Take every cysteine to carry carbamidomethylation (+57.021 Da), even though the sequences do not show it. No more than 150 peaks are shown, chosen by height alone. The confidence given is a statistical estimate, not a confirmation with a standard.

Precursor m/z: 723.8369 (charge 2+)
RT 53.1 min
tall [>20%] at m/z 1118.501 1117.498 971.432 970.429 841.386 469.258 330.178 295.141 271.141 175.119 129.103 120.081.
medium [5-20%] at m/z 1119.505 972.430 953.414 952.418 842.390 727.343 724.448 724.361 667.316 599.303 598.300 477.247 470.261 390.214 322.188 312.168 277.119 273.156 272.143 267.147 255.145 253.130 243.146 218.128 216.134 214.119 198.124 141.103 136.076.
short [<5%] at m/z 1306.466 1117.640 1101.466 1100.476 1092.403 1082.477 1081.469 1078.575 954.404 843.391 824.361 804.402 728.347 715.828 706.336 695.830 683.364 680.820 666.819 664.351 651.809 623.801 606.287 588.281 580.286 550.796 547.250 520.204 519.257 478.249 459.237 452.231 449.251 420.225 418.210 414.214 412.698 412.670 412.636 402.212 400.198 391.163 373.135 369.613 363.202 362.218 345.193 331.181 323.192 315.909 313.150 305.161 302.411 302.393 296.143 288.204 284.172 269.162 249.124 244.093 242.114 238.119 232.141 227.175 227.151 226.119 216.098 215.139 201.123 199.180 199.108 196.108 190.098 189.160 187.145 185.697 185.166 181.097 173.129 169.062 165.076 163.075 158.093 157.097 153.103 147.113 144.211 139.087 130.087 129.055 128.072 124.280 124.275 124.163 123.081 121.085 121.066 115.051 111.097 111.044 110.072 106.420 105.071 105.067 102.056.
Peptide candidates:
  SK(gg)FENEEFFR | near certain
Chemical formula: C65H91N17O21; Calculated monoisotopic mass: 1445.6575 Da; Error: +1.2 ppm; Explained intensity: 57%; Backbone bonds with an ion: 8 of 9; Protein's organism: Homo sapiens
Explained peaks: 175.119 y1 +R, 322.188 y2 +F, 469.258 y3 +F, 598.300 y4 +E, 727.343 y5 +E, 841.386 y6 +N, 970.429 y7 +E, 1117.498 y8 +F, 330.178 b2 +SK(gg), 477.247 b3 +F, 606.287 b4 +E, 158.093 y1-17, 305.161 y2-17, 452.231 y3-17, 580.286 y4-18, 824.361 y6-17, 952.418 y7-18, 1100.476 y8-17, 312.168 b2-18, 313.150 b2-17, 459.237 b3-18, 588.281 b4-18, 449.251 a3, 216.098 int(EN-28), 244.093 int(EN), 249.124 int(FE-28), 277.119 int(FE), 362.218 int(K(gg)F-28), 373.135 int(ENE), 390.214 int(K(gg)F), 391.163 int(FEN), 519.257 int(K(gg)FE), 520.204 int(FENE), 102.056 imm(E), 120.081 imm(F), 121.085 imm(F) iso1, 323.192 y2 iso1, 331.181 b2 iso1, 470.261 y3 iso1, 478.249 b3 iso1, 599.303 y4 iso1, 728.347 y5 iso1, 842.390 y6 iso1, 843.391 y6 iso2, 953.414 y7-18 iso1, 971.432 y7 iso1, 972.430 y7 iso2, 1118.501 y8 iso1, 1119.505 y8 iso2

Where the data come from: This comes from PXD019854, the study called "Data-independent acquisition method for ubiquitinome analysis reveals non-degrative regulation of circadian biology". Sample from Homo sapiens. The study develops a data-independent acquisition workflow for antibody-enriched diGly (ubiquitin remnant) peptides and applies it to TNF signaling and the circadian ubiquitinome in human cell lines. The sample: strain: U2OS; material: cells; treatment: MG132 (proteasome inhibitor); dose: 10 µM; time: 4 h; medium: DMEM with 10% fetal bovine serum; extract: diGly (K-ε-GG) antibody enrichment; fraction: pool P1. Peptides were generated by digestion with trypsin. MS2 spectra: HCD, acquired on Q Exactive.